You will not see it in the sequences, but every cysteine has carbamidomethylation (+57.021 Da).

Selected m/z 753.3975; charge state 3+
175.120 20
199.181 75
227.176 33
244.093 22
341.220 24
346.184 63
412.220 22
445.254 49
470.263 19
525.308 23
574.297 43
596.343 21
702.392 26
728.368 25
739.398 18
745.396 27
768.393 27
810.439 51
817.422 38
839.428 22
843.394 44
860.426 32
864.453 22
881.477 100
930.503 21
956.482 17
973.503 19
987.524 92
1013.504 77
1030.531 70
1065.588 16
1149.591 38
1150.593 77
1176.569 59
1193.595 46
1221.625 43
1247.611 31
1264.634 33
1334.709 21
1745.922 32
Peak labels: y1+ +R at 175.12; y3+ +GN at 346.18; y4+ +V at 445.25; y5+ +E at 574.30; y6+ +K(+43.01) at 745.40; y7+ +D at 860.43; y8+ +L at 973.50; y9+ +G at 1030.53; y10+ +Y at 1193.60; y11+ +A at 1264.63; b2+ +II at 227.18; b3+ +N at 341.22; b4+ +E at 470.26; b7+ +PTA at 739.40; b8+ +A at 810.44; b9+ +A at 881.48; y6-NH3+ at 728.37; y7-NH3+ at 843.39; y8-NH3+ at 956.48; y9-NH3+ at 1013.50; y10-NH3+ at 1176.57; y11-NH3+ at 1247.61; b9-NH3+ at 864.45; a2+ at 199.18; NE internal at 244.09; PTAAA internal at 412.22; PTAAAL internal at 525.31
Peptide matches:
* IINEPTAAALAYGLDK(+43.01)EVGNR, 0.90
Molecular formula: C98H160N28O33; Calculated monoisotopic mass: 2257.1703 Da; Intensity explained: 69%; Backbone bonds with an ion: 16 of 20; Neutral mass: 2257.171 Da

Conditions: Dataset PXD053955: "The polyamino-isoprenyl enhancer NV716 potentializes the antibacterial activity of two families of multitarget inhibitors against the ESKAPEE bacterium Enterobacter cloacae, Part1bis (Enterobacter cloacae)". In terms of species, the sample is from Enterobacter cloacae. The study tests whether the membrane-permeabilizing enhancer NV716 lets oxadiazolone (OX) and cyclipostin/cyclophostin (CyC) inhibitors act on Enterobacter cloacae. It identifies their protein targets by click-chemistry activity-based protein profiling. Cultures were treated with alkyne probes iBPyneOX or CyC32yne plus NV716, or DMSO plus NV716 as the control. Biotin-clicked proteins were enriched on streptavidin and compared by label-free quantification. Sample details: strain: ATCC 23355; material: cell lysate; extract: streptavidin enrichment of click-labelled proteins. Proteolytic enzyme: trypsin. The instrument used was Q Exactive Plus. Fragments with a clear isotope pattern were recalculated as singly charged ions.